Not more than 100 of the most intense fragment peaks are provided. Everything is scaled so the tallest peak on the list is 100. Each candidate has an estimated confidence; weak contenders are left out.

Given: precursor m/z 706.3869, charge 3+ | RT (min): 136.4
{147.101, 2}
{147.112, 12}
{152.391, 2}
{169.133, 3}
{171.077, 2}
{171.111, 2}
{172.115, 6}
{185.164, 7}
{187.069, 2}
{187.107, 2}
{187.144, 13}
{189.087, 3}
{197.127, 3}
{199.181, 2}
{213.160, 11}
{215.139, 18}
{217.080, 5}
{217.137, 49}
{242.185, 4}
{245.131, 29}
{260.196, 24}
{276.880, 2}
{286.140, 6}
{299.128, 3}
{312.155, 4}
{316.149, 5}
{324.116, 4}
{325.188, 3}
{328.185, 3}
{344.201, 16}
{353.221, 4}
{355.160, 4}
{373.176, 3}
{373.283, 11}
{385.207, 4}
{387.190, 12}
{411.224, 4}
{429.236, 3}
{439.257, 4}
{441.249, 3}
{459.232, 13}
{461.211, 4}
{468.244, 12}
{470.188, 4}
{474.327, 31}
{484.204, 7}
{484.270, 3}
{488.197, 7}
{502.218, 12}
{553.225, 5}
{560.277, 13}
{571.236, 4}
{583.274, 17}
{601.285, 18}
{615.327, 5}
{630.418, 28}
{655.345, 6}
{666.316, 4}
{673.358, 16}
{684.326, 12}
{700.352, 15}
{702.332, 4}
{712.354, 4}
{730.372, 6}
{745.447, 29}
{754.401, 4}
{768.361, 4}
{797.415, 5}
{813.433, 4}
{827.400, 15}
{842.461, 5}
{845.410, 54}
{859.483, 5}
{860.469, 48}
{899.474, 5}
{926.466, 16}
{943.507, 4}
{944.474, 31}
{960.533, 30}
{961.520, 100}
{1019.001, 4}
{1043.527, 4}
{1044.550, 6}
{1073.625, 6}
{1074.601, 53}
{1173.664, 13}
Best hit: MLVDSLGDIVITN[Deamidated]DGVTILK (98%)
Modifications: deamidation on N13; Molecular formula: C93H161N21O32S; Monoisotopic mass: 2116.1337 Da; Cleavages seen: 12 of 19; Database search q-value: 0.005; Neutral mass: 2116.139 Da
Labelled peaks: 147.11 (y(1)+), 171.11 (internal LG), 185.16 (internal LV-CO), 187.14 (y(3)++), 189.09 (internal TN[Deamidated]-CO), 197.13 (internal IT-H2O), 213.16 (internal LV), 215.14 (internal IT), 217.08 (internal TN[Deamidated]), 217.14 (a(2)+), 242.19 (y(2)-H2O+), 245.13 (b(2)+), 260.20 (y(2)+), 286.14 (internal LGD), 316.15 (internal DSL), 328.19 (internal LVD), 344.20 (b(3)+), 373.28 (y(3)+), 385.21 (internal GDIV), 429.24 (internal VITN[Deamidated]), 474.33 (y(4)+), 630.42 (y(6)+), 745.45 (y(7)+), 842.46 (y(8)-H2O+), 860.47 (y(8)+), 926.47 (b(9)-H2O+), 943.51 (y(9)-H2O+), 944.47 (b(9)+), 961.52 (y(9)+), 1074.60 (y(10)+), 1173.66 (y(11)+)

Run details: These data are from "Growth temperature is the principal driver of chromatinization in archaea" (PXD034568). The study asks what drives the large variation in nucleoid-associated protein (NAP) abundance across archaea, combining phylogenomics with quantitative proteomics. This deposit holds whole-cell extract proteomes of Methanomassiliicoccus luminyensis, used to measure relative NAP investment as a fraction of total protein. Sample conditions: organism: Methanomassiliicoccus luminyensis; strain: DSM 25720; material: cells; extract: whole cell extract; time: 10 days growth. The proteins underwent trypsin digestion. Instrument used: Q Exactive. Fragmentation used: HCD.